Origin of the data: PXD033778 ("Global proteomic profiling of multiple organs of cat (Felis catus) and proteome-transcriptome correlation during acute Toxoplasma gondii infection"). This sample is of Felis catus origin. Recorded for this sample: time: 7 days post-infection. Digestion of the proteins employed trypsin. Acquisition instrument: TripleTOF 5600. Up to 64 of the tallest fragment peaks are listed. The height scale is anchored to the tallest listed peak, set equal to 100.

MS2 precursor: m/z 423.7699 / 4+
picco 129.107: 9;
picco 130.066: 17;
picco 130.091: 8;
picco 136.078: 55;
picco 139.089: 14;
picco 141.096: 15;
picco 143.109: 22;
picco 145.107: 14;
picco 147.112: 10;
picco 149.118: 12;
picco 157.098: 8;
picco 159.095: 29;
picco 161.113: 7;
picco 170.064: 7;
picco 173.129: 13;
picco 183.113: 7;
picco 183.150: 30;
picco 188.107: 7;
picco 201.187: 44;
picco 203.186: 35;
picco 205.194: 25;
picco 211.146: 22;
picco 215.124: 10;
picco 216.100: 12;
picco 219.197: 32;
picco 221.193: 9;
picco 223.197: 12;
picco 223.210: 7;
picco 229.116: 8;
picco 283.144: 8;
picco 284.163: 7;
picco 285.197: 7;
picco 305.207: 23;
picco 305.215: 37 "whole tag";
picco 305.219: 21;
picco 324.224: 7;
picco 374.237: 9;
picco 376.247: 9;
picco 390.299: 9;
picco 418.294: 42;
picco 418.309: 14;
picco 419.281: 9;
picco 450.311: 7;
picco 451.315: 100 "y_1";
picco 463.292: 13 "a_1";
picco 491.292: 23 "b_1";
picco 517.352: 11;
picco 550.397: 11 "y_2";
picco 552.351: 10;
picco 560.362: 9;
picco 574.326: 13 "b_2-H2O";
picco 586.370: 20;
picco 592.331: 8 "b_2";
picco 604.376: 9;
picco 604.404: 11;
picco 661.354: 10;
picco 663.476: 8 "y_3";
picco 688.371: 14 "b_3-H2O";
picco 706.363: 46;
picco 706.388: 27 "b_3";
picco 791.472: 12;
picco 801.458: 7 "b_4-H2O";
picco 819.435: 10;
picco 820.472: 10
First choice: [iTRAQ8plex]-WTNIPLLVK[iTRAQ8plex] [firm]
Precursor error: -5.3 ppm; Bond coverage: 6 of 8; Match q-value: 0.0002; Source protein: Importin N-terminal domain-containing protein (IPO9, A0ABI7WAX5); Protein positions: 908-916; Neutral mass: 1691.050 Da; Residues the ladder does not order: I4-L6